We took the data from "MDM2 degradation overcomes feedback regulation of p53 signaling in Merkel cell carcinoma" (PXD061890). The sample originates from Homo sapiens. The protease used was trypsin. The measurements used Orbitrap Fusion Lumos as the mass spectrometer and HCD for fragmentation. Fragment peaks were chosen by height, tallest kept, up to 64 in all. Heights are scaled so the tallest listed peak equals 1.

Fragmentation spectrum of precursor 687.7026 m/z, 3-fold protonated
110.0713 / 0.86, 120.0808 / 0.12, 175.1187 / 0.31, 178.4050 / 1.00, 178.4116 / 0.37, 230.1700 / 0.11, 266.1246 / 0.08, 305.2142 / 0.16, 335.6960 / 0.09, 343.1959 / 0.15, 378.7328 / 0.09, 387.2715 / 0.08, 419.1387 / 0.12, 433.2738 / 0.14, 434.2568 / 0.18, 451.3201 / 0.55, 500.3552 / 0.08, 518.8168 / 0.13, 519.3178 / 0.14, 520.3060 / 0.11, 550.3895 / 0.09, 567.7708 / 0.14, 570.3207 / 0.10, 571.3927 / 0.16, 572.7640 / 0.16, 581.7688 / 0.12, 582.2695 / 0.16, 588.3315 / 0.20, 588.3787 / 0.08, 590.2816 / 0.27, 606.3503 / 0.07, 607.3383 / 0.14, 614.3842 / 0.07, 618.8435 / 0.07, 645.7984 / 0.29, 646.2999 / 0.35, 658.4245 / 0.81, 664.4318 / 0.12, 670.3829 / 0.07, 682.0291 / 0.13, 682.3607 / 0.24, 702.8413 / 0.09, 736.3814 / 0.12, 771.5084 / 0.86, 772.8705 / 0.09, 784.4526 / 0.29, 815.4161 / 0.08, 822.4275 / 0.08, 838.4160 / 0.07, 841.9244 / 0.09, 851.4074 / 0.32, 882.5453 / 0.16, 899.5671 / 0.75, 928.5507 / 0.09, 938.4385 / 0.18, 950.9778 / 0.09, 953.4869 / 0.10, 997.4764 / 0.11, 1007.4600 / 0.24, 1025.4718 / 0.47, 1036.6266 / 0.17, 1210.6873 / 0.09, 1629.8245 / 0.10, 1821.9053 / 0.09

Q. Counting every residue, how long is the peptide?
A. It has 16 residues.

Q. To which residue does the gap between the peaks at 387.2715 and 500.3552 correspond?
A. That is a gap of 113.0837, so it matches leucine or isoleucine (L/I) (residue mass 113.0841).

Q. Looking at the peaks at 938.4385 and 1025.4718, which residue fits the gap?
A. Here the gap is 87.0333, a match for serine (S) with its residue mass of 87.0320.

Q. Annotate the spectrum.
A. 175.1187 y1; 387.2715 y3; 500.3552 y4; 571.3927 y5; 658.4245 y6; 771.5084 y7; 899.5671 y8; 1036.6266 y9; 518.8168 y9++; 1210.6873 y11; 433.2738 b1; 520.3060 b2; 607.3383 b3; 736.3814 b4; 851.4074 b5; 938.4385 b6; 1025.4718 b7; 581.7688 b8++; 645.7984 b9++; 882.5453 y8-NH3; 1007.4600 b7-H2O; 572.7640 b8-H2O++; 997.4764 a7; 682.0291 parent-NH3+++; 266.1246 HQ internal; 419.1387 SSED internal; 110.0713 immonium H; 305.2142 cleaved tag; 519.3178 y9++ isotope; 582.2695 b8++ isotope; 646.2999 b9++ isotope; 682.3607 parent-NH3+++ isotope

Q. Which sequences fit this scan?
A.
1. (tmtpro)-QSSEDSSHQISALVLR | high, 99%

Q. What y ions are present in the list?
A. y1, y3, y4, y5, y6, y7, y8, y9 and y11.

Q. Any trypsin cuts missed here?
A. None were missed.